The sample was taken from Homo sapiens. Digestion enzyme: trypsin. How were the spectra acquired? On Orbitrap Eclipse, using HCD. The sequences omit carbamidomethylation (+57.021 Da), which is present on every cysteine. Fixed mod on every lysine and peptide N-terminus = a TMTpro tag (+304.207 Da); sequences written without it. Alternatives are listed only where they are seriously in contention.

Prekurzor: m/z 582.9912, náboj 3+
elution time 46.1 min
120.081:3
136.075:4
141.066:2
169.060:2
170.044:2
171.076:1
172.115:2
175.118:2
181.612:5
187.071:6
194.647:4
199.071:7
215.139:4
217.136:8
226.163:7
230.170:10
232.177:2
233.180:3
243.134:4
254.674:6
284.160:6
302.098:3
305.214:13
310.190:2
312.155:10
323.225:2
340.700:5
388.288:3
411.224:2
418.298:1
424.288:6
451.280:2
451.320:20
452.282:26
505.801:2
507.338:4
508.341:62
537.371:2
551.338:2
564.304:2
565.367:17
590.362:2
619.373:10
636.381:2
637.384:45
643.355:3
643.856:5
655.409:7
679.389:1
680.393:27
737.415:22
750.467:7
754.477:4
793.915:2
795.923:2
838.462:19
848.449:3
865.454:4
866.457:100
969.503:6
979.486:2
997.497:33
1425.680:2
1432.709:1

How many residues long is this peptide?
10 residues in total.

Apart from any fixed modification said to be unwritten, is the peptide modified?
No, none to report.

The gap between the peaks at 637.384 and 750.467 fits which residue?
Peak-to-peak difference 113.083; matches leucine or isoleucine (L/I), residue mass 113.084.

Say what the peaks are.
y1 +K = 451.320, y1++ = 226.163, y2 +G = 508.341, y2++ = 254.674, y3 +E = 637.384, y4 +I = 750.467, b1 +F = 452.282, b2 +I = 565.367, b3 +D = 680.393, b4 +G = 737.415, b5 +E = 866.457, b6 +M = 997.497, y3-H2O = 619.373, y3-H2O++ = 310.190, b5-H2O = 848.449, b6-H2O = 979.486, a1 = 424.288, a2 = 537.371, a5 = 838.462, a6 = 969.503, internal GE-H2O = 169.060, internal GE = 187.071, internal IE-CO = 215.139, internal IE = 243.134, internal DGE = 302.098, imm F = 120.081, tag ion = 305.214

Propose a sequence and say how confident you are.
  FIDGEMIEGK	0.99

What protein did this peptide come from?
Histone-lysine N-methyltransferase SETD7 (SETD7, Q8WTS6), residues 159 to 168.